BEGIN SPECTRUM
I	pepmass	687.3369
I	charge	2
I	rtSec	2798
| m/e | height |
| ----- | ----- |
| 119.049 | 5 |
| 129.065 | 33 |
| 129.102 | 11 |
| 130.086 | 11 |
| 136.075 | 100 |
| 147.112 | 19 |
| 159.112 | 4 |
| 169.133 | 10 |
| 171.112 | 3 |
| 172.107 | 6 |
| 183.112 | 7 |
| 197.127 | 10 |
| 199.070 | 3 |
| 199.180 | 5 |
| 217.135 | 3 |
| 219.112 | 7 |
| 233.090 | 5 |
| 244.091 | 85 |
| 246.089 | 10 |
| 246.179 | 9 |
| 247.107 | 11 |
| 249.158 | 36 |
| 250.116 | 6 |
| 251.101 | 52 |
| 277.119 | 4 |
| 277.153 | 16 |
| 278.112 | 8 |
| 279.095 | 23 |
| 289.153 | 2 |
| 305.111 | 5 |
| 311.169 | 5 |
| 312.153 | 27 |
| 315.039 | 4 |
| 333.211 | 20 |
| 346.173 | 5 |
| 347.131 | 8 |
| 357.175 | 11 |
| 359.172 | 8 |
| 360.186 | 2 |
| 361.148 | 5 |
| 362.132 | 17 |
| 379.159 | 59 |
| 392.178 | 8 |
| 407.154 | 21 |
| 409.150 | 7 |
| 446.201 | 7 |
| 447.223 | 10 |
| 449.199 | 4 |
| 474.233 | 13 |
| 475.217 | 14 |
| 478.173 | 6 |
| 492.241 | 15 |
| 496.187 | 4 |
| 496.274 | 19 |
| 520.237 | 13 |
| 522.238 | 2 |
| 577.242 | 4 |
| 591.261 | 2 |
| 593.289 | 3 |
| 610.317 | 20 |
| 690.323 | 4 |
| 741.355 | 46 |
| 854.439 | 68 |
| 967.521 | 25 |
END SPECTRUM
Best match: GADYIIMNYSVK, confident
Modifications: none | Theoretical neutral mass: 1372.6697 Da | Precursor error: -7.6 ppm | Explained intensity: 76% | Bonds covered: 10 of 11 | Source protein: START domain-containing protein 10 (STARD10, Q9Y365) | Protein's organism: Homo sapiens | Measured neutral mass: 1372.659 Da
Fragment ions: imm Y at 136.075 | b3 at 244.091 | y7 at 854.439 | a4 at 379.159 | int YS at 251.101 | y6 at 741.355 | int YI-CO at 249.158 | b2 at 129.065 | y8 at 967.521 | int DY at 279.095 | b4 at 407.154 | y3 at 333.211 | y5 at 610.317 | y1 at 147.112 | y4 at 496.274 | int YI at 277.153 | a5 at 492.241 | b5 at 520.237 | y1-NH3 at 130.086 | y1-H2O at 129.102 | int MN at 246.089 | y2 at 246.179 | int IMN at 359.172 | int DYI at 392.178 | int NY at 278.112 | int MNY at 409.150 | int NY-CO at 250.116 | int YS-H2O at 233.090 | int MNYS at 496.187 | y5-NH3 at 593.289 | int IMNY at 522.238

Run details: Sample source (organism): Homo sapiens. Fragmentation by HCD.